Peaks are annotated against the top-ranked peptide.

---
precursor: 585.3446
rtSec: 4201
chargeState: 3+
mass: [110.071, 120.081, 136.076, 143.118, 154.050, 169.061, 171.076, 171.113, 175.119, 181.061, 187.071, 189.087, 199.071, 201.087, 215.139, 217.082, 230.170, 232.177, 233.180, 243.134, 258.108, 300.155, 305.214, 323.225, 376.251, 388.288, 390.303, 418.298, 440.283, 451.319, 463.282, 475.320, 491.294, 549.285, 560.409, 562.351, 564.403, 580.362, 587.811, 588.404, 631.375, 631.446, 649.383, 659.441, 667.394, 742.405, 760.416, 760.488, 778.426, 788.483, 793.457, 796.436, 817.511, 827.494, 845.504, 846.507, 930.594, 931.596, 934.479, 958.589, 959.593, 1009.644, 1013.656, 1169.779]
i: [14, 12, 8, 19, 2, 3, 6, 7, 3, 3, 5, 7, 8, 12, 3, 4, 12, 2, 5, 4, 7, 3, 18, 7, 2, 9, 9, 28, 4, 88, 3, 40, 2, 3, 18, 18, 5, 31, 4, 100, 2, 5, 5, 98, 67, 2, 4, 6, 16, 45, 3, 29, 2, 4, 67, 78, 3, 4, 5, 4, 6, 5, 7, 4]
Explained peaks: 451.319 [y1+ +K(+304.21)] | 580.362 [y2+ +E] | 667.394 [y3+ +S] | 796.436 [y4+ +E] | 418.298 [b1+ +(+304.21)-I] | 475.320 [b2+ +G] | 588.404 [b3+ +L] | 659.441 [b4+ +A] | 788.483 [b5+ +E] | 845.504 [b6+ +G] | 958.589 [b7+ +L] | 562.351 [y2-H2O+] | 649.383 [y3-H2O+] | 778.426 [y4-H2O+] | 827.494 [b6-H2O+] | 390.303 [a1+] | 560.409 [a3+] | 631.446 [a4+] | 760.488 [a5+] | 817.511 [a6+] | 930.594 [a7+] | 143.118 [internal GL-CO] | 169.061 [internal EG-H2O] | 171.113 [internal GL] | 187.071 [internal EG] | 189.087 [internal ES-CO] | 199.071 [internal ES-H2O] | 201.087 [internal AE] | 215.139 [internal LE-CO] | 217.082 [internal ES] | 243.134 [internal LE] | 258.108 [internal AEG] | 300.155 [internal EGL] | 305.214 [whole tag]
Proposed sequence: (+304.21)-IGLAEGLESEK(+304.21) (prob. 99%)
Modified residues: a TMTpro tag on the N-terminus and a TMTpro tag on K11 | Chemical formula: C65[13C]14H134N14[15N]4O25 | Calculated mass: 1753.0119 Da | Precursor mass error: +0.1 ppm | Matched intensity: 78% | Cleavages seen: 10 of 10 | From protein: Receptor-type tyrosine-protein phosphatase zeta (Ptprz1, Q62656) | Location: 1626-1636

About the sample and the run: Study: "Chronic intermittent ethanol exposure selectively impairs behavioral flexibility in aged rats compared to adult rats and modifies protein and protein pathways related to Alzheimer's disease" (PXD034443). This one is from Rattus norvegicus. Recorded for this sample: material: hippocampus; time: young adult (8 weeks old at start); tmt mix: ethanol gavage and water gavage rats; fraction: 24. The proteins were cleaved with trypsin. The instrument was Q Exactive HF.